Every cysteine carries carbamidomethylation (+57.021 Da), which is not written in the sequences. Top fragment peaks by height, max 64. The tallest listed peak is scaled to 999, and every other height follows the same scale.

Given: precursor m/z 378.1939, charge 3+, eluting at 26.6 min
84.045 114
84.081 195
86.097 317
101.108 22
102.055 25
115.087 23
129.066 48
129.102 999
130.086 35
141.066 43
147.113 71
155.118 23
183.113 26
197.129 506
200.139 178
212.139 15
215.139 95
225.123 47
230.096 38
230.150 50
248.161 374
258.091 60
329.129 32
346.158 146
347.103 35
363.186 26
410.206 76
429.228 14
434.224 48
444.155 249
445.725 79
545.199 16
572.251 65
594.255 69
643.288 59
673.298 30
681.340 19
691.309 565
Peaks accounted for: 147.113 y1 +K, 248.161 y2 +T, 363.186 y3 +D, 434.224 y4 +A, 594.255 y5 +C, 691.309 y6 +P, 346.158 y6++, 410.206 y7++ +K, 445.725 y8++ +A, 129.102 y1-H2O, 130.086 y1-NH3, 230.150 y2-H2O, 673.298 y6-H2O, 225.123 b2-H2O, 681.340 b6-H2O, 102.055 a1, 215.139 a2, 200.139 internal AK, 230.096 internal PC-CO, 258.091 internal PC, 329.129 internal PCA, 347.103 internal CAD, 444.155 internal PCAD, 84.045 imm. E-H2O, 84.081 imm. K-NH3, 86.097 imm. L/I, 101.108 imm. K
Putative peptide: ELAKPCADTK
Conf.: almost certain, 99%
Next best: nothing close
Chemical formula: C47H81N13O17S; Precursor error: +0.4 ppm; Matched intensity: 83%; Backbone bonds with an ion: 8 of 9; Source protein: Chaperonin GroEL (groEL, P30718); Order not fixed by the main ion series: E1-L2

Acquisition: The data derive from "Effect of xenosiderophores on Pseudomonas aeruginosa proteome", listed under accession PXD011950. The biological source of the sample is Pseudomonas aeruginosa PAO1. The study asks how Pseudomonas aeruginosa changes its proteome when it senses siderophores made by other microbes (xenosiderophores). PAO1 was grown under iron starvation with or without different xenosiderophores, and cell lysates were analysed by shotgun proteomics in biological triplicates. The sample: strain: PAO1; material: cell lysate; medium: iron-starvation medium. Peptides were generated by digestion with trypsin. Source instrument: Q Exactive.